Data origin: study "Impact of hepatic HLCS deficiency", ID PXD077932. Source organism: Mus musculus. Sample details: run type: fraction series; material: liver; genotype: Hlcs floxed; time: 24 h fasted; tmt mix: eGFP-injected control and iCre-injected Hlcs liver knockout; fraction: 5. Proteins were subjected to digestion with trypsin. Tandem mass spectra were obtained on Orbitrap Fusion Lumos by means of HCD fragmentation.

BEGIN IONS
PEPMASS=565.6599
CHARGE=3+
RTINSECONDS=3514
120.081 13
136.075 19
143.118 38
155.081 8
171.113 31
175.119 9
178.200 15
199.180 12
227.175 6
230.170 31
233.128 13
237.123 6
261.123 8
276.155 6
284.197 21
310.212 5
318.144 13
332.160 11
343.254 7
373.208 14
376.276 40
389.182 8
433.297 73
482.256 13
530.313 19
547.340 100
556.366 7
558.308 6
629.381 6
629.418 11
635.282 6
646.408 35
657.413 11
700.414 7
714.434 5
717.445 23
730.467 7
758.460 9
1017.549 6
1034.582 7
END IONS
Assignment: AVLITYGPYAVNGK[TMT6plex] (99%)
PTMs: a TMT 6/10/11-plex tag on K14 | Molecular formula: C77[13C]4H128N17[15N]O21 | Mass error: -1.6 ppm | Cleavages seen: 8 of 13 | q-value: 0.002 | Source protein: Methyltransferase-like 26 (Mettl26, Q9DCS2) | Organism: Mus musculus | Neutral mass: 1693.958 Da | Order not fixed by the main ion series: A1-V2, I4-Y6, G7-Y9
Identified fragments:
y1 +K[TMT6plex]	376.28
y2 +G	433.30
y3 +N	547.34
y4 +V	646.41
y5 +A	717.45
y8 +GPY	1034.58
b2 +AV	171.11
b3 +L	284.20
y3-NH3	530.31
y4-NH3	629.38
y8-NH3	1017.55
a2	143.12
internal-GP	155.08
internal-LI-CO	199.18
internal-LI	227.18
internal-PY-CO	233.13
internal-PY	261.12
internal-YGP	318.14
internal-PYA	332.16
internal-GPYA	389.18
immonium Y	136.08
cleaved tag	230.17